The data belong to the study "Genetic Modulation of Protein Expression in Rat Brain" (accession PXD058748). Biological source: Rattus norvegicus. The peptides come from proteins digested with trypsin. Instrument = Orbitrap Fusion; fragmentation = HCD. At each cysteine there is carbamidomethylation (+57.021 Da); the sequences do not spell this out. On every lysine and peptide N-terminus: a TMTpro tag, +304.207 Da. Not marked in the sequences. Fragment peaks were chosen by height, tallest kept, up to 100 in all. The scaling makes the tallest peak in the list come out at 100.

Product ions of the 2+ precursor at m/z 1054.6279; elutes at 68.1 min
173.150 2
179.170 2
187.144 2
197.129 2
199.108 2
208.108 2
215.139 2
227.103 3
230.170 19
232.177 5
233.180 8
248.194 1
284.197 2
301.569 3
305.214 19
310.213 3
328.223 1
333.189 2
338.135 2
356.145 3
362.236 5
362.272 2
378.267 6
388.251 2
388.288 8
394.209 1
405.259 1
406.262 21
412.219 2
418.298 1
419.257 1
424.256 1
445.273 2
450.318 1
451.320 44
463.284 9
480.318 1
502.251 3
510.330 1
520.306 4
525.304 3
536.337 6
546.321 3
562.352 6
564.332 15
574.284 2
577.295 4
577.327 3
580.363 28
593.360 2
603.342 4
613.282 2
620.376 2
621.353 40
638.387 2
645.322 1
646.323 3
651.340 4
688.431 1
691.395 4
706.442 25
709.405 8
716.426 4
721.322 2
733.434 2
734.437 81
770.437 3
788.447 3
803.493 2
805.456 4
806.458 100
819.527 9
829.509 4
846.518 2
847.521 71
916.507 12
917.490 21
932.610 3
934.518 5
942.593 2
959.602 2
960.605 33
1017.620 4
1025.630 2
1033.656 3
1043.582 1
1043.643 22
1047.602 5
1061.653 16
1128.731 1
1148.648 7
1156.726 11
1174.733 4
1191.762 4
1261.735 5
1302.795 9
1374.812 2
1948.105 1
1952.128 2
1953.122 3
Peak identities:
- y1 +K, 451.320
- y2 +E, 580.363
- y3 +E, 709.405
- y4 +P, 806.458
- y5 +Q, 934.518
- y6 +L, 1047.602
- y7 +T, 1148.648
- y8 +L, 1261.735
- y9 +L, 1374.812
- b1 +T, 406.262
- b2 +G, 463.284
- b3 +T, 564.332
- b4 +G, 621.353
- b5 +L, 734.437
- b6 +L, 847.521
- b7 +L, 960.605
- b8 +T, 1061.653
- b9 +L, 1174.733
- b10 +Q, 1302.795
- y2-H2O, 562.352
- y3-H2O, 691.395
- y4-H2O, 788.447
- y5-H2O, 916.507
- y5-NH3, 917.490
- b2-H2O, 445.273
- b3-H2O, 546.321
- b4-H2O, 603.342
- b5-H2O, 716.426
- b6-H2O, 829.509
- b7-H2O, 942.593
- b8-H2O, 1043.643
- b9-H2O, 1156.726
- a1, 378.267
- a3, 536.337
- a4, 593.360
- a5, 706.442
- a6, 819.527
- a7, 932.610
- a8, 1033.656
- int(LT-CO), 187.144
- int(LT-H2O), 197.129
- int(PE-CO), 199.108
- int(LT), 215.139
- int(PE), 227.103
- int(GLL), 284.197
- int(LLT-H2O), 310.213
- int(LLT), 328.223
- int(PEE-H2O), 338.135
- int(PEE), 356.145
- intact tag, 305.214
Peptide candidates:
* TGTGLLLTLQPEEK [99%]
Modified residues: only the fixed ones
Monoisotopic mass: 2107.2386 Da
Explained intensity: 83%
Backbone bonds with an ion: 13 of 13
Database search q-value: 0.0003
Taxon: Rattus norvegicus
Measured neutral mass: 2107.241 Da
Order not fixed by the main ion series: none